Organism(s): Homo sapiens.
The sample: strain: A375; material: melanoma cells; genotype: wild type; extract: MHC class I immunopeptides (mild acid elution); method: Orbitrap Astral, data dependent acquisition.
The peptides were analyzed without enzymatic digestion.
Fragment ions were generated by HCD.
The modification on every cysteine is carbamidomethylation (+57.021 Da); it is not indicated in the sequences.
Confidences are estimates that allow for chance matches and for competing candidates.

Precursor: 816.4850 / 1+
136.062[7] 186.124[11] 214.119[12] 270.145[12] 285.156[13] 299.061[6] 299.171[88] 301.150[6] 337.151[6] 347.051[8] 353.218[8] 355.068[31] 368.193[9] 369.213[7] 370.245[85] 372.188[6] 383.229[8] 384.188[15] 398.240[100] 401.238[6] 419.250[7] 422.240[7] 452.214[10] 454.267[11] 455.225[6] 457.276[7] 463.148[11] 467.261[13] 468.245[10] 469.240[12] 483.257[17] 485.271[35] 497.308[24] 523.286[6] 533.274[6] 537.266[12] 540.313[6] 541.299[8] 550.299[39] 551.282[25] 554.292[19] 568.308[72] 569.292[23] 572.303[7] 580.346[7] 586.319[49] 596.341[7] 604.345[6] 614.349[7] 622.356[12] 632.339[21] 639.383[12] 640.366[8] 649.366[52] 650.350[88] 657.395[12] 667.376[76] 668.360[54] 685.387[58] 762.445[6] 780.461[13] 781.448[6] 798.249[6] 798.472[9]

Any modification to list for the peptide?
None.

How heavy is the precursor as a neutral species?
It comes to 815.478 Da, via (m/z − 1.00728) × 1.

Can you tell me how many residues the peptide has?
Residue count: 8.

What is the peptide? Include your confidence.
LANVSTVL
Probability: 0.98

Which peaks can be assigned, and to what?
398.240: b4, 299.171: b3, 370.245: a4, 667.376: b7-H2O, 568.308: b6-H2O, 685.387: b7, 668.360: b7-NH3, 586.319: b6, 485.271: b5, 569.292: b6-NH3, 285.156: int(ANV), 467.261: b5-H2O, 214.119: int(NV), 657.395: a7, 186.124: int(NV-CO), 468.245: b5-NH3, 798.472: prec-H2O, 614.349: y6-H2O, 457.276: a5, 419.250: y4, 372.188: int(ANVS), 401.238: y4-H2O, 301.150: int(NVS)